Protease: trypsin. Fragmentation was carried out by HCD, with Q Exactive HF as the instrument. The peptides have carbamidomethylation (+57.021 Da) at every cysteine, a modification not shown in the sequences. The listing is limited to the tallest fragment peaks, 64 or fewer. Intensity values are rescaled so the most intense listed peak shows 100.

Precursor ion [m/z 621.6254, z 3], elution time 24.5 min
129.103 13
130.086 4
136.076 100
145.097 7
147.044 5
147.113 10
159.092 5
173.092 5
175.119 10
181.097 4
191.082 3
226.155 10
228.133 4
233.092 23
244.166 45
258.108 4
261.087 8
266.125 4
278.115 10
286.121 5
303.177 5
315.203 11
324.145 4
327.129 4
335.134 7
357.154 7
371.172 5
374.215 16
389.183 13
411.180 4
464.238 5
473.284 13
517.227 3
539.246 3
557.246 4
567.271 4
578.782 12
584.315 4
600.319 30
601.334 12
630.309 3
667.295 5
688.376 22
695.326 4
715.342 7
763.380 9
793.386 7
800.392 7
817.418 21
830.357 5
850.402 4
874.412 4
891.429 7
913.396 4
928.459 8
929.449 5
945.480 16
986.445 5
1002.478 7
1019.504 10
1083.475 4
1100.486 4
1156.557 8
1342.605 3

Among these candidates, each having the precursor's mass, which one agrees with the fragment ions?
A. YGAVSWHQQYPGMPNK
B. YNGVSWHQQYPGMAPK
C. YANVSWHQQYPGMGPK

B, that is, YNGVSWHQQYPGMAPK. b and y ions matched to peaks: 2 for A, 15 for B and 4 for C.

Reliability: confident, 99%
Fragment matches: 129.103 y1-H2O+; 130.086 y1-NH3+; 136.076 Imm-Y; 147.113 y1+; 159.092 Imm-W; 226.155 y2-H2O+; 244.166 y2+; 261.087 b2-NH3+; 266.125 int HQ; 278.115 b2+; 286.121 int PGM; 315.203 y3+; 324.145 int WH; 335.134 b3+; 389.183 int QYP; 411.180 int SWH; 557.246 int HQQY; 567.271 y15+++; 578.782 y10++; 600.319 y6+; 715.342 y12++; 763.380 y7+; 793.386 y14++; 850.402 y15++; 874.412 y8-NH3+; 891.429 y8+; 1002.478 y9-NH3+; 1019.504 y9+; 1083.475 b9-NH3+; 1100.486 b9+; 1156.557 y10+; 1342.605 b11-H2O+
Probable second peptide in the scan: TAQDTLTSVQESQVAQR [z=3] - 173.092 b2+; 175.119 y1+; 303.177 y2+; 374.215 y3+; 473.284 y4+; 517.227 b5+; 630.309 b6+; 688.376 y6+; 817.418 y7+; 945.480 y8+